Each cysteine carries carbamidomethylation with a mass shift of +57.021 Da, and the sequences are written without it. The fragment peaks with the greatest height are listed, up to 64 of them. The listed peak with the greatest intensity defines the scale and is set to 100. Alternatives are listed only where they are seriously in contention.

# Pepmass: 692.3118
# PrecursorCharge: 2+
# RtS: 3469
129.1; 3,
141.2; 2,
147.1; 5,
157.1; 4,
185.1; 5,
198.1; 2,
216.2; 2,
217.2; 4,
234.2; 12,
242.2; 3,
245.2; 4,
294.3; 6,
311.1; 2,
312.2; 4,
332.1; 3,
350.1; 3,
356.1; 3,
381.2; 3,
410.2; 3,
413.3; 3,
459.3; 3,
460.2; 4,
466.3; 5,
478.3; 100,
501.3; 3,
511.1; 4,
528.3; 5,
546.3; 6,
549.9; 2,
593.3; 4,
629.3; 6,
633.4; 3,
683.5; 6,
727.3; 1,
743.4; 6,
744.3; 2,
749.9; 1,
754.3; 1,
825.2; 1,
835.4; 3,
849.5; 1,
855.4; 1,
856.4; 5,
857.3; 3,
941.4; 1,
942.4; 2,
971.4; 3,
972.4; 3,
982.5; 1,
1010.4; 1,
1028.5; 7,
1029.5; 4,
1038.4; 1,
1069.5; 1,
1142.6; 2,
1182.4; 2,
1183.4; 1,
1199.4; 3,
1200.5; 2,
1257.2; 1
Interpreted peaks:
129.1 y1-H2O
147.1 y1
157.1 a2
185.1 b2
242.2 b3
294.3 y2
356.1 b4
413.3 b5
466.3 y4
528.3 b6
629.3 y5
683.5 p-H2O²⁺
743.4 y6
744.3 y6 isotope
856.4 y7
857.3 y7 isotope
971.4 y8
1028.5 y9
1029.5 y9 isotope
Peptide call: (+26)-TGGNGDLNYGDFK
Estimated confidence: high, 85%
Mods: an acetaldehyde adduct on the N-terminus | Precursor mass error: -0.9 ppm | Matched intensity: 29% | Cleavages seen: 10 of 12 | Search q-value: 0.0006 | Protein: Apolipoprotein Bb, tandem duplicate 1 isoform X1 (apobb.1, A0A8M2B7H0)

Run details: The specimen is from Danio rerio. Conditions of this sample: material: extracellular vesicles. Enzyme used for proteolysis: trypsin. Acquisition details: instrument LTQ Orbitrap, fragmentation HCD. Fragment tolerance: 0.5 m/z.